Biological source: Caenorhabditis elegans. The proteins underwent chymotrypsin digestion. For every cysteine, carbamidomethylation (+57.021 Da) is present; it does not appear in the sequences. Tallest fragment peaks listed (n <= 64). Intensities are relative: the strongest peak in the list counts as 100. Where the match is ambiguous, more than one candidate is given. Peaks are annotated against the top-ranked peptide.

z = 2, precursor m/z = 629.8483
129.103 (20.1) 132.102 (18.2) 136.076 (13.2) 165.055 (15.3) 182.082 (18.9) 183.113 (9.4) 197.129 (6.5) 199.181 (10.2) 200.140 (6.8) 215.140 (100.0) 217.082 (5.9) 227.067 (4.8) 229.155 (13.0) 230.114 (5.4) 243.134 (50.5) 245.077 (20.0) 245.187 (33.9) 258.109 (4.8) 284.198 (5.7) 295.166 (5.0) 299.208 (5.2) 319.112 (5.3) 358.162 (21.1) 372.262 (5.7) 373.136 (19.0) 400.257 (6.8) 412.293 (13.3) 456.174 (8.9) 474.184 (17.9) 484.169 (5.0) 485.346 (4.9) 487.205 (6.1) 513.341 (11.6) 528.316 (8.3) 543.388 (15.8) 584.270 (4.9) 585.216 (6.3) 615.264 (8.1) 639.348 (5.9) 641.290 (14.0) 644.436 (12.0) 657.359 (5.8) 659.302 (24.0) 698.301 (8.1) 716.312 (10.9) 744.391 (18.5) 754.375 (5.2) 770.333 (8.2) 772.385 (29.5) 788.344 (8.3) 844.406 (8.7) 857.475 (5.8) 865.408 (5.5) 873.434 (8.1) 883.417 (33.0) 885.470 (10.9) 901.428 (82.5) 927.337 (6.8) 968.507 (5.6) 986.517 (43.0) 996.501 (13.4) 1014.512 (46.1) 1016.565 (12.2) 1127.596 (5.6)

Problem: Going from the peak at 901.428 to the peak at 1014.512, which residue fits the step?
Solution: The spacing of 113.084 matches leucine or isoleucine (L/I), whose residue mass is 113.084.

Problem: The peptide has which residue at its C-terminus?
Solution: Leucine or isoleucine, L/I.

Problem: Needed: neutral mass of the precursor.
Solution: 1257.682 Da [(m/z − 1.00728) × 2].

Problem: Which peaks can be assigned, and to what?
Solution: [(132.10, "y1 +L"), (245.19, "y2 +I"), (543.39, "y5 +KGI"), (644.44, "y6 +T"), (1016.57, "y9 +DEQ"), (243.13, "b2 +LE"), (358.16, "b3 +D"), (487.21, "b4 +E"), (615.26, "b5 +Q"), (716.31, "b6 +T"), (844.41, "b7 +K"), (901.43, "b8 +G"), (1014.51, "b9 +I"), (1127.60, "b10 +I"), (698.30, "b6-H2O"), (883.42, "b8-H2O"), (996.50, "b9-H2O"), (215.14, "a2"), (873.43, "a8"), (986.52, "a9"), (217.08, "internal ED-CO"), (227.07, "internal ED-H2O"), (230.11, "internal QT"), (245.08, "internal ED"), (258.11, "internal EQ"), (284.20, "internal GII"), (299.21, "internal KGI"), (373.14, "internal DEQ"), (400.26, "internal TKGI"), (412.29, "internal KGII"), (474.18, "internal DEQT")]

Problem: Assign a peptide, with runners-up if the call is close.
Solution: LEDEQTKGIIL
Posterior probability: 0.99

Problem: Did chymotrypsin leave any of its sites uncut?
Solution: Uncut after L1; total 1.

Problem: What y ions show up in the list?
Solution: y1, y2, y5, y6 and y9.

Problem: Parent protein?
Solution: Succinate--CoA ligase [ADP/GDP-forming] subunit alpha, mitochondrial (sucl-2, O02642), residues 223 to 233.

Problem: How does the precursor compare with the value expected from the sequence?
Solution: The calculated m/z comes out at 629.8481, for an error of +0.3 ppm.